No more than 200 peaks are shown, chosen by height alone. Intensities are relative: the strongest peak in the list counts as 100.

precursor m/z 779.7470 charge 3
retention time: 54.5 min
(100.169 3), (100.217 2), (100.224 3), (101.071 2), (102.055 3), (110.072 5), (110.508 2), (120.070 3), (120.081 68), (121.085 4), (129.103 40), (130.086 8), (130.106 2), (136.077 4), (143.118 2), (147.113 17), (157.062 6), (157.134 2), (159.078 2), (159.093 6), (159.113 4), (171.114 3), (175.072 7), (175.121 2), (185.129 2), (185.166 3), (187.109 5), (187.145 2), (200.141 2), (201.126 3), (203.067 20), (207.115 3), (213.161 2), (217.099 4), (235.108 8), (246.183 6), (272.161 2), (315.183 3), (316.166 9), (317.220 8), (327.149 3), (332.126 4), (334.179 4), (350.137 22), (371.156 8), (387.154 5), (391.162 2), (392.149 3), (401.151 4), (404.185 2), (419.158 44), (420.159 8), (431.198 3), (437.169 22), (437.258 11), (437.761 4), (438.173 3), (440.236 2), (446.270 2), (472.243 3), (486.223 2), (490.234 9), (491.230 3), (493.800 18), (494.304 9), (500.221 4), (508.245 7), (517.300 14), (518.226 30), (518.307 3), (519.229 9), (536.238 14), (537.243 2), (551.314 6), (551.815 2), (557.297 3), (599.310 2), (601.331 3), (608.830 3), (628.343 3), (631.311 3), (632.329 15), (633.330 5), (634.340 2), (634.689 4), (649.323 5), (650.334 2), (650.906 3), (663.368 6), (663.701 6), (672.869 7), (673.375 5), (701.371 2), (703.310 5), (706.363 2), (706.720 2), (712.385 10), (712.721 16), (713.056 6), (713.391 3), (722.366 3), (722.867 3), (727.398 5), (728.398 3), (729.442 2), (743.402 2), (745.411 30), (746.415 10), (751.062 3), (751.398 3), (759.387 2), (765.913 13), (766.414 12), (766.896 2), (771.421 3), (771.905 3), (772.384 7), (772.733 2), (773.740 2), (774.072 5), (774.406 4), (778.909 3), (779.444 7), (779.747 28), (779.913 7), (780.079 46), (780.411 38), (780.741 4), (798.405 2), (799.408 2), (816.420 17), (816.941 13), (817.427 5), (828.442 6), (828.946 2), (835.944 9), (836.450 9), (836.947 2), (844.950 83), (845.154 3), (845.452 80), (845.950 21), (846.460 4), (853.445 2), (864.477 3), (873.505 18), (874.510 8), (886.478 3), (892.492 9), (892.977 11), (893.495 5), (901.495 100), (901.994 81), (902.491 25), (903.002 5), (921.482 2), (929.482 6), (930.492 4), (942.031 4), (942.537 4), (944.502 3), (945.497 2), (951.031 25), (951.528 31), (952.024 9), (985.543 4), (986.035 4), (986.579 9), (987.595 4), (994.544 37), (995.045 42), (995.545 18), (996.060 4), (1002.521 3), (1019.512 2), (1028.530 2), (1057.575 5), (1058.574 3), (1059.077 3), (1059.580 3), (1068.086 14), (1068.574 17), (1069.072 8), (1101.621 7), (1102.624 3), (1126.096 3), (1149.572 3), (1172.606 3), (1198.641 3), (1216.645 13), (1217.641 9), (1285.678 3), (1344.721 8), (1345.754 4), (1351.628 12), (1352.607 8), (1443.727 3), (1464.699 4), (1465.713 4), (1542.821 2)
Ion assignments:
147.113	y_1 +K
246.183	y_2 +V
317.220	y_3 +A
159.113	y_3(2+)
517.300	y_5 +AE
632.329	y_6 +D
745.411	y_7 +I
873.505	y_8 +K
437.258	y_8(2+)
493.800	y_9(2+) +I
1101.621	y_10 +D
551.314	y_10(2+)
1216.645	y_11 +D
608.830	y_11(2+)
672.869	y_12(2+) +K
765.913	y_13(2+) +W
844.950	y_15(2+) +GT
901.495	y_16(2+) +I
951.031	y_17(2+) +V
994.544	y_18(2+) +S
663.368	y_18(3+)
1068.086	y_19(2+) +F
712.385	y_19(3+)
203.067	b_2 +SD
350.137	b_3 +F
437.169	b_4 +S
536.238	b_5 +V
649.323	b_6 +I
1351.628	b_12
1464.699	b_13 +I
853.445	b_15(2+) +KI
129.103	y_1-H2O
130.086	y_1-NH3
727.398	y_7-H2O
1198.641	y_11-H2O
835.944	y_15-H2O(2+)
892.492	y_16-H2O(2+)
892.977	y_16-NH3(2+)
942.031	y_17-H2O(2+)
985.543	y_18-H2O(2+)
332.126	b_3-H2O
419.158	b_4-H2O
518.226	b_5-H2O
631.311	b_6-H2O
175.072	a_2
508.245	a_5
773.740	precursor-H2O(3+)
774.072	precursor-NH3(3+)
143.118	int. IG-CO
159.078	int. GT
171.114	int. IG
185.166	int. VI-CO
187.109	int. SV
207.115	int. FS-CO
213.161	int. VI
217.099	int. FS-H2O
235.108	int. FS
272.161	int. IGT
315.183	int. WK
316.166	int. FSV-H2O
334.179	int. FSV
387.154	int. DAEA
472.243	int. KDDI
102.055	immonium E
120.081	immonium F
159.093	immonium W
121.085	immonium F+i
130.106	y_1-H2O+i
420.159	b_4-H2O+i
437.761	y_8(2+)+i
438.173	b_4+i
494.304	y_9(2+)+i
518.307	y_5+i
519.229	b_5-H2O+i
537.243	b_5+i
551.815	y_10(2+)+i
633.330	y_6+i
663.701	y_18(3+)+i
673.375	y_12(2+)+i
712.721	y_19(3+)+i
713.056	y_19(3+)+2i
713.391	y_19(3+)+3i
728.398	y_7-H2O+i
746.415	y_7+i
766.414	y_13(2+)+i
774.406	precursor-NH3(3+)+i
836.450	y_15-H2O(2+)+i
836.947	y_15-H2O(2+)+2i
845.452	y_15(2+)+i
845.950	y_15(2+)+2i
874.510	y_8+i
901.994	y_16(2+)+i
902.491	y_16(2+)+2i
942.537	y_17-H2O(2+)+i
951.528	y_17(2+)+i
952.024	y_17(2+)+2i
995.045	y_18(2+)+i
995.545	y_18(2+)+2i
1102.624	y_10+i
1217.641	y_11+i
1465.713	b_13+i
Assignment: SDFSVIGTWKDDIKIDAEAVK
Assignment confidence: almost certain, 99%
Lower-ranked matches: -
Modified residues: none
Monoisotopic mass: 2336.1900 Da
Explained intensity: 74%
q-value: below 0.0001
Protein match: Sulfite reductase, dissimilatory-type subunit alpha (dsvA, P45574)
Protein positions: 232-252
Taxon: Nitratidesulfovibrio vulgaris
Measured neutral mass: 2336.219 Da

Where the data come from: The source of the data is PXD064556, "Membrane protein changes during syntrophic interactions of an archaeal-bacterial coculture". The study's record names Nitratidesulfovibrio vulgaris str. Hildenborough and Methanococcus maripaludis S2. Sample details: material: whole cells; medium: CCMA medium, anaerobic, 37 °C; time: stationary phase. Protein digestion was performed with trypsin. Instrument: Orbitrap Exploris 480 (fragmentation by HCD).